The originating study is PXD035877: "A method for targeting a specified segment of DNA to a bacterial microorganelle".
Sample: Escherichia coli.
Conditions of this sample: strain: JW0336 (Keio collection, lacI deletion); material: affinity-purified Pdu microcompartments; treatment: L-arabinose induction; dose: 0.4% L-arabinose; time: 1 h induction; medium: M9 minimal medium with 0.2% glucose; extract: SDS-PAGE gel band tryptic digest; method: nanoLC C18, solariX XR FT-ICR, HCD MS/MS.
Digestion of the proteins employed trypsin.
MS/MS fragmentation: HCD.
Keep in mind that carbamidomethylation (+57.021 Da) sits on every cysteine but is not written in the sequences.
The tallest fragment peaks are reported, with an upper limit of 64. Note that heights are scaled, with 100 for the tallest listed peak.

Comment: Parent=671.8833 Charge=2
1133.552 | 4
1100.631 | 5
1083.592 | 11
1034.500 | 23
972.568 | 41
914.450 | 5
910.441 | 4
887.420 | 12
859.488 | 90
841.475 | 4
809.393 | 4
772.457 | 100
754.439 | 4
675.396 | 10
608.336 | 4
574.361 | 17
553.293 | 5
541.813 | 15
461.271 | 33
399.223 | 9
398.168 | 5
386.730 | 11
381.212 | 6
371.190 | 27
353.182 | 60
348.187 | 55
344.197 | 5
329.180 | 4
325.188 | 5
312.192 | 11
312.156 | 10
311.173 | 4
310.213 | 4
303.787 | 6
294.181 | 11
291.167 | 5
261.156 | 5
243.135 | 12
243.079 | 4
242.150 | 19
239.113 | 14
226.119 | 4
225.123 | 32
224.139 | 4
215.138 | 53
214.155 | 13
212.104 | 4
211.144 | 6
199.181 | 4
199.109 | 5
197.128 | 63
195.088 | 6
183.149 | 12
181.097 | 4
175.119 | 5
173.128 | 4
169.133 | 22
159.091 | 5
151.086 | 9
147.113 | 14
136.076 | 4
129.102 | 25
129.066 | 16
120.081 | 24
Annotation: {"129.102": "y1-H2O", "147.113": "y1", "181.097": "PT-H2O internal", "199.109": "PT internal", "214.155": "IQ-CO internal", "215.138": "a2", "225.123": "b2-H2O", "242.150": "IQ internal", "243.135": "b2", "291.167": "y3", "294.181": "PTL-H2O internal", "311.173": "QLS-H2O internal", "312.192": "PTL internal", "329.180": "QLS internal", "348.187": "y4", "353.182": "b3-H2O", "371.190": "b3", "386.730": "y8^2", "399.223": "LSPT internal", "461.271": "y5", "541.813": "y11-H2O^2", "553.293": "b5-H2O", "574.361": "y6", "675.396": "y7", "754.439": "y8-H2O", "772.457": "y8", "841.475": "y9-H2O", "859.488": "y9", "972.568": "y10", "1083.592": "y11-NH3", "1100.631": "y11"}
First choice: EIQLSPTLIGGSK - confident, 99%
PTMs: none
Formula: C59H103N15O20
Monoisotopic mass: 1341.7504 Da
Share of listed intensity explained: 69%
Protein's organism: Escherichia coli
Measured neutral mass: 1341.752 Da
Residues the ladder does not order: E1-I2, G11-S12